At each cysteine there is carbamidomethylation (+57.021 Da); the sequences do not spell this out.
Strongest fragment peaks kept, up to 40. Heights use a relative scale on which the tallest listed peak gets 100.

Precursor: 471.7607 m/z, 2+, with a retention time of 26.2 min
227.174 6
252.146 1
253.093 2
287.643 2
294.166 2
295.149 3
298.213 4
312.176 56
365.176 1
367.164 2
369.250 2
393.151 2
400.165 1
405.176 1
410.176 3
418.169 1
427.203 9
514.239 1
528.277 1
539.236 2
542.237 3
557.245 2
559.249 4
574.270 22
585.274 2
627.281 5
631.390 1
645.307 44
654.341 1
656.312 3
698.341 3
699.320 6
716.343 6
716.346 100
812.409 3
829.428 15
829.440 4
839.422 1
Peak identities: 312.176 y2 +HR, 427.203 y3 +D, 574.270 y4 +F, 287.643 y4^2, 645.307 y5 +A, 716.346 y6 +A, 829.428 y7 +L, 227.174 b2 +LL, 298.213 b3 +A, 369.250 b4 +A, 294.166 y2-18, 295.149 y2-17, 410.176 y3-17, 557.245 y4-17, 698.341 y6-18, 699.320 y6-17, 812.409 y7-17, 253.093 int(DH), 405.176 int(AAFD)
Ranking:
#1 LLAAFDHR, 0.99
PTMs: none
Formula: C43H67N13O11
Intensity explained: 87%
Bonds covered: 6 of 7
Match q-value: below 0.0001
Protein match: NAD-specific glutamate dehydrogenase GdhZ (gdhZ, A0A0H3C571)
Residues: 993-1000
Species: Caulobacter vibrioides
Stretches of unproven order: H7-R8

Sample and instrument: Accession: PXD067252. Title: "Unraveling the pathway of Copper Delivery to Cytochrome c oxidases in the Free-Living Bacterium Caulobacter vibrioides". The sample was obtained from Caulobacter vibrioides NA1000. The sample: strain: NA1000; material: whole cells. Enzyme used for proteolysis: trypsin. For these measurements the instrument was timsTOF Pro.